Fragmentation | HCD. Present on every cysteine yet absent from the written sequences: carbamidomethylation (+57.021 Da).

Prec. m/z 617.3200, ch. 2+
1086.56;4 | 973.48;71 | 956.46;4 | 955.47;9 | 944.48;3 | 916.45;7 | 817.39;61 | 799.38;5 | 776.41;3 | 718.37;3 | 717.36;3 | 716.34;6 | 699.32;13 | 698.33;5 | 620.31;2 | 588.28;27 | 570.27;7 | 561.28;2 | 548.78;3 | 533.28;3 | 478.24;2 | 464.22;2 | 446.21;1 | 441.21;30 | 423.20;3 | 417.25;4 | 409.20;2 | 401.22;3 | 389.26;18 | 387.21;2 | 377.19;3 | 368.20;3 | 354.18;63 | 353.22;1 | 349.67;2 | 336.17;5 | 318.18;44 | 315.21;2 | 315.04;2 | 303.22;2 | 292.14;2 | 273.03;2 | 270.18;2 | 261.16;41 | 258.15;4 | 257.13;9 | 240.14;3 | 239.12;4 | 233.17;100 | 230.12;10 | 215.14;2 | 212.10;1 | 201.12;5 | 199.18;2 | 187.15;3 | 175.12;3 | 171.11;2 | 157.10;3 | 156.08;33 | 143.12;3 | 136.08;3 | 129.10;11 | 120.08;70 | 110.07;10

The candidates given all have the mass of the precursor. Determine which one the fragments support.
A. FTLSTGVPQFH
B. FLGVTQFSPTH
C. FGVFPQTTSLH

Answer: B
Count the b and y ions that match: 2 for A, 14 for B and 2 for C.

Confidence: 99%
Fragment assignments:
110.07  immonium H
120.08  immonium F
129.10  int GV-CO
143.12  int LG-CO
156.08  y1
157.10  int GV
171.11  int LG
201.12  int VT
212.10  int TQ-H2O
230.12  int TQ
233.17  a2
239.12  y2-H2O
240.14  int GVT-H2O
257.13  y2
258.15  int GVT
261.16  b2
270.18  int LGV
318.18  b3
336.17  y3-H2O
349.67  y6-H2O^2+
354.18  y3
377.19  int TQF
389.26  a4
409.20  y7^2+
417.25  b4
423.20  y4-H2O
441.21  y4
464.22  int TQFS
478.24  y9-H2O^2+
570.27  y5-H2O
588.28  y5
698.33  y6-H2O
699.32  y6-NH3
716.34  y6
776.41  b7-NH3
799.38  y7-H2O
817.39  y7
916.45  y8
955.47  y9-H2O
956.46  y9-NH3
973.48  y9
1086.56  y10